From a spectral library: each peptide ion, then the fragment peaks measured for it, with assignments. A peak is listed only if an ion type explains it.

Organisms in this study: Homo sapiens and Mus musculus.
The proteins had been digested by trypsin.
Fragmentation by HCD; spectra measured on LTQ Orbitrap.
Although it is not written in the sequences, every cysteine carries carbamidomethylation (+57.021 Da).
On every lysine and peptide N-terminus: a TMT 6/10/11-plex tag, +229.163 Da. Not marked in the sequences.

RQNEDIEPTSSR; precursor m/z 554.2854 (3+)
112.087 ... 563 immonium R-NH3 | 158.092 ... 1399 y1-NH3 | 171.112 ... 481 internal PT-CO | 175.119 ... 4709 y1
181.097 ... 396 internal PT-H2O | 199.107 ... 607 internal PT | 230.170 ... 1649 whole tag | 245.124 ... 595 y2-NH3
274.145 ... 597 y5++ | 349.182 ... 702 y3 | 379.211 ... 748 b4++ | 428.211 ... 437 b5-NH3++
436.724 ... 9999 b5++ | 450.230 ... 1014 y4 | 493.267 ... 830 b6++ | 497.302 ... 649 b2-NH3
529.272 ... 665 y5-H2O | 530.256 ... 741 y5-NH3 | 547.282 ... 6176 y5 | 557.787 ... 2678 b7++
611.347 ... 1236 b3-NH3 | 658.313 ... 757 y6-H2O | 676.324 ... 1387 y6 | 789.407 ... 1782 y7
855.413 ... 2470 b5-NH3 | 872.440 ... 1734 b5 | 904.433 ... 699 y8 | 1086.571 ... 470 a7
1114.565 ... 596 b7
Est. probability: 0.99